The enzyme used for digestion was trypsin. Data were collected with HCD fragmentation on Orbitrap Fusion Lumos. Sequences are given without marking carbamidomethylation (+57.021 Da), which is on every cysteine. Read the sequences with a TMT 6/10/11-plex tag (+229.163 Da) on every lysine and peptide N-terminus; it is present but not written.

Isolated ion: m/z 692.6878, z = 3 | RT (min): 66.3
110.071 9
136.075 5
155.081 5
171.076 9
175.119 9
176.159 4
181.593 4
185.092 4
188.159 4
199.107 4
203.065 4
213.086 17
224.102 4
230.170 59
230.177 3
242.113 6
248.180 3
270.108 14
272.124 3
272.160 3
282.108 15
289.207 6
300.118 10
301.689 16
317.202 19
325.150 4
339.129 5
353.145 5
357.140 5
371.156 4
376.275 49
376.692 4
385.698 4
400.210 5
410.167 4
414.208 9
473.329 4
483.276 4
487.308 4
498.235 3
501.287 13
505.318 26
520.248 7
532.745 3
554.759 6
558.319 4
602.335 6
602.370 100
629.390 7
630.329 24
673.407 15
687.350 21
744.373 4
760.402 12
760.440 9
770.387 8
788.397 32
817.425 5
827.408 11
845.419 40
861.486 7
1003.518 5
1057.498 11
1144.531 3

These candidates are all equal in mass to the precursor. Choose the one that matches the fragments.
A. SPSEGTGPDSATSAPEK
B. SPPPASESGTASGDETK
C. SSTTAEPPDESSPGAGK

Choice A (SPSEGTGPDSATSAPEK).

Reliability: 0.99
Interpreted peaks: 602.37: y3, 230.17: cleaved tag, 376.28: y1, 845.42: b7, 788.40: b6, 505.32: y2, 630.33: b4, 687.35: b5, 317.20: b1, 213.09: PD internal, 301.69: y3++, 673.41: y4, 282.11: PDS-H2O internal, 270.11: GPD internal, 501.29: b3, 760.40: a6, 827.41: b7-H2O, 1057.50: b9, 300.12: PDS internal, 760.44: y5, 770.39: b6-H2O, 861.49: y6, 602.34: a4, 289.21: a1, 357.14: GPDS internal, 155.08: GP internal, 817.43: a7, 185.09: PS internal, 487.31: y2-H2O, 203.07: DS internal, 483.28: b3-H2O, 371.16: PSEG internal, 1144.53: b10